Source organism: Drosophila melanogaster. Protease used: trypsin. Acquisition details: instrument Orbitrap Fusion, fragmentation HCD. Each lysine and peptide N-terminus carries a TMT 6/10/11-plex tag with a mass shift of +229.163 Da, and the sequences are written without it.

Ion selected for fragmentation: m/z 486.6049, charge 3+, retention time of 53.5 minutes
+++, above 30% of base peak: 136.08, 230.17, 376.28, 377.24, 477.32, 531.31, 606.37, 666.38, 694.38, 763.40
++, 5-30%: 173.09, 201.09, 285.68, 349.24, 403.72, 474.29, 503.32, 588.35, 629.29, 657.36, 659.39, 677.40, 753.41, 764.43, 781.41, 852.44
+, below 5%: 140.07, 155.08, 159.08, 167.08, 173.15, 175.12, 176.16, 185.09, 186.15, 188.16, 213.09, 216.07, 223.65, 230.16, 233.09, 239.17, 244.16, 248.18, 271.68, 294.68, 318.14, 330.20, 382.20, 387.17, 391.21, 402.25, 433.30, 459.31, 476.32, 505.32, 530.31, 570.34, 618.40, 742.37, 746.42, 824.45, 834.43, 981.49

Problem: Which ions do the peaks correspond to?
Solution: y1 +K at 376.28 | y2 +T at 477.32 | y2^2 at 239.17 | y3 +E at 606.37 | y4 +A at 677.40 | y5 +S at 764.43 | b1 +F at 377.24 | b2 +P at 474.29 | b3 +G at 531.31 | b4 +Y at 694.38 | b5 +S at 781.41 | b6 +A at 852.44 | b7 +E at 981.49 | y2-H2O at 459.31 | y2-H2O^2 at 230.16 | y3-H2O at 588.35 | y3-H2O^2 at 294.68 | y4-H2O at 659.39 | y4-H2O^2 at 330.20 | y5-H2O at 746.42 | b5-H2O at 763.40 | b6-H2O at 834.43 | a1 at 349.24 | a3 at 503.32 | a4 at 666.38 | a5 at 753.41 | a6 at 824.45 | internal PG at 155.08 | internal SA at 159.08 | internal AE-CO at 173.09 | internal AE at 201.09 | internal PGY at 318.14 | immonium Y at 136.08 | tag ion at 230.17

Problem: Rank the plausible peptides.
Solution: FPGYSAETK 99%

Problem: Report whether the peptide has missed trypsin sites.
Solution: None.

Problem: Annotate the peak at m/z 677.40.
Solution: m/z 677.40 is assigned as y4, that is, the last 4 residues (AETK), charge 1+.

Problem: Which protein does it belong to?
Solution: Large ribosomal subunit protein uL18 (RpL5, Q9W5R8), residues 180 to 188.

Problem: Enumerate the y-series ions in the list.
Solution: y1, y2, y3, y4 and y5.